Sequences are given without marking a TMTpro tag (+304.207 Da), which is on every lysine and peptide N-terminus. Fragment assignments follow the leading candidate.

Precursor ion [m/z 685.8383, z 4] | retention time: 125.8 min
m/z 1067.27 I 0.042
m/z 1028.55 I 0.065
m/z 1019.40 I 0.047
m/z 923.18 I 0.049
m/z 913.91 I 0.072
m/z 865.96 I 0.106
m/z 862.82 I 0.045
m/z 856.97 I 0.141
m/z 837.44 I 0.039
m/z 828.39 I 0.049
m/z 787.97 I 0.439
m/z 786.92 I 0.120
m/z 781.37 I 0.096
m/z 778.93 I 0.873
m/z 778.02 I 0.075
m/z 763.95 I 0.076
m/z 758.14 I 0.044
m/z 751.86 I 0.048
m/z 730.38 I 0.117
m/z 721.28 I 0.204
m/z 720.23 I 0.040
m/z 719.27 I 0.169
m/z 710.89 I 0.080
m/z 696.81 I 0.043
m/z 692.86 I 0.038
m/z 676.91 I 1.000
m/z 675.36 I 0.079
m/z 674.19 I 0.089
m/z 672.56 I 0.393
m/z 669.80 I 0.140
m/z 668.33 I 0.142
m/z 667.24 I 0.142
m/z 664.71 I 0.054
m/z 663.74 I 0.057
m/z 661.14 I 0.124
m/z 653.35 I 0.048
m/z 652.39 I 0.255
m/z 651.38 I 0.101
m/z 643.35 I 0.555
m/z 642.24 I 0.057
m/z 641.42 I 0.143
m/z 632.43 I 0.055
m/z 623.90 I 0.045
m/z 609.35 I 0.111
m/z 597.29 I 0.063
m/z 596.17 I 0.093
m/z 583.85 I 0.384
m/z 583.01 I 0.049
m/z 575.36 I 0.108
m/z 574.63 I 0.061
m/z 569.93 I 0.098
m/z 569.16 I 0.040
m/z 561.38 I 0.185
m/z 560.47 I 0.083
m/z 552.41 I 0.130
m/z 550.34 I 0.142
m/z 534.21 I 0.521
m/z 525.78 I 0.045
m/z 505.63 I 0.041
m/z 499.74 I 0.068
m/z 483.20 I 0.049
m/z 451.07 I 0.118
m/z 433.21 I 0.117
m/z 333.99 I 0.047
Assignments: 451.07 [y_1]; 552.41 [y_2]; 652.39 [y_8^2+]; 730.38 [y_10^2+]; 787.97 [y_11^2+]; 837.44 [y_12^2+]; 865.96 [y_13^2+]; 433.21 [b_1]; 596.17 [b_2]; 667.24 [b_3]; 781.37 [b_4]; 583.85 [b_8^2+]; 641.42 [b_9^2+]; 669.80 [b_10^2+]; 719.27 [b_11^2+]; 862.82 [b_13^2+]; 778.93 [y_11-H2O^2+]; 856.97 [y_13-H2O^2+]; 534.21 [b_7^2+ or y_2-H2O]; 721.28 [y_4-NH3 or y_10-H2O^2+]
Top hit: QYANDNGVDGVWTYDDATK
Confidence in the match: very high
Modified residues: only the fixed ones; Chemical formula: C108[13C]14H180N26[15N]4O41; Calculated mass: 2739.3273 Da; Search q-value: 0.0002; Protein: Immunoglobulin G-binding protein G (spg, P06654); Residues: 328-346; Organism: Streptococcus sp.; Measured neutral mass: 2739.324 Da

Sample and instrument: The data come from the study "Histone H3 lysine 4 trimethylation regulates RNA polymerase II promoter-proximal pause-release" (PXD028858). In terms of species, the sample is from Mus musculus. Experimental condition: strain: E14 embryonic stem cells, DPY30-mAID; material: cells; extract: immunoprecipitate; mixed conditions: vehicle (DMSO) 0 h and auxin 8 h; anti-RNA polymerase II and IgG control pull-downs. Proteolysis: trypsin. Peptides were fragmented with CID and the spectra were recorded on Orbitrap Fusion Lumos. Fragments were measured at unit resolution, so match them within 0.5 m/z.